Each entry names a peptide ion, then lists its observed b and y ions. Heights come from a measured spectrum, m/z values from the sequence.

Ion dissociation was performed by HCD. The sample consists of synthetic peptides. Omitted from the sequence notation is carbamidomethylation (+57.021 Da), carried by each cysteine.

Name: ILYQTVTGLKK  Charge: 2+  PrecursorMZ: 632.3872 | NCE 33
1037.599 = 100 [y9]
746.477 = 90 [y7]
227.175 = 67 [b2]
546.361 = 46 [y5]
874.536 = 45 [y8]
645.429 = 27 [y6]
275.208 = 26 [y2]
445.313 = 23 [y4]
519.303 = 21 [y9 2+]
1150.683 = 17 [y10]
147.113 = 13 [y1]
575.845 = 12 [y10 2+]
388.292 = 6 [y3]
390.239 = 6 [b3]
437.771 = 5 [y8 2+]
876.483 = 1 [b8]
518.297 = 1 [b4]
619.345 = 1 [b5]

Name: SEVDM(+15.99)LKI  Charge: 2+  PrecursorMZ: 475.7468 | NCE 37
217.082 = 100 [b2]
260.197 = 58 [y2]
635.343 = 28 [y5]
734.412 = 22 [y6]
373.281 = 15 [y3]
520.316 = 13 [y4]
132.102 = 10 [y1]
431.177 = 4 [b4]
316.150 = 3 [b3]
863.454 = 1 [y7]
578.213 = 1 [b5]
367.709 = 1 [y6 2+]

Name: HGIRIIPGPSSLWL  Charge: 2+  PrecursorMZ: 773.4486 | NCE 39
690.441 = 100 [b6]
844.515 = 72 [b8]
514.804 = 37 [b10 2+]
1228.716 = 35 [b12]
422.761 = 33 [b8 2+]
577.357 = 30 [b5]
464.273 = 30 [b4]
1115.632 = 30 [b11]
318.181 = 26 [y2]
195.088 = 17 [b2]
132.102 = 15 [y1]
558.320 = 14 [b11 2+]
471.288 = 13 [b9 2+]
394.250 = 11 [b7 2+]
856.456 = 7 [y8]

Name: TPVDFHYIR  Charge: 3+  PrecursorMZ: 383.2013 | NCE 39
288.203 = 100 [y2]
175.119 = 98 [y1]
451.266 = 80 [y3]
294.666 = 55 [y4 2+]
588.325 = 34 [y4]
850.421 = 26 [y6]
735.394 = 23 [y5]
425.714 = 16 [y6 2+]
368.200 = 15 [y5 2+]
199.108 = 8 [b2]
949.489 = 7 [y7]

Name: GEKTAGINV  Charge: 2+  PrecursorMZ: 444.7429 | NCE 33
544.273 = 100 [b6]
232.129 = 59 [y2]
118.086 = 53 [y1]
657.357 = 52 [b7]
487.251 = 21 [b5]
187.071 = 19 [b2]
416.214 = 18 [b4]
771.400 = 16 [b8]
702.414 = 14 [y7]
386.203 = 3 [b8 2+]
329.182 = 1 [b7 2+]
272.640 = 1 [b6 2+]
574.320 = 1 [y6]
345.213 = 1 [y3]
244.129 = 1 [b5 2+]

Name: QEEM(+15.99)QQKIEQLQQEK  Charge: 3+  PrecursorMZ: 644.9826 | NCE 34
645.357 = 100 [y5]
902.458 = 47 [y7]
147.113 = 31 [y1]
1015.542 = 28 [y8]
532.273 = 24 [y4]
773.415 = 23 [y6]
258.108 = 23 [b2]
404.214 = 20 [y3]
276.155 = 17 [y2]
534.186 = 8 [b4]
1143.637 = 7 [y9]
838.420 = 6 [y13 2+]
662.245 = 5 [b5]
893.917 = 2 [b14 2+]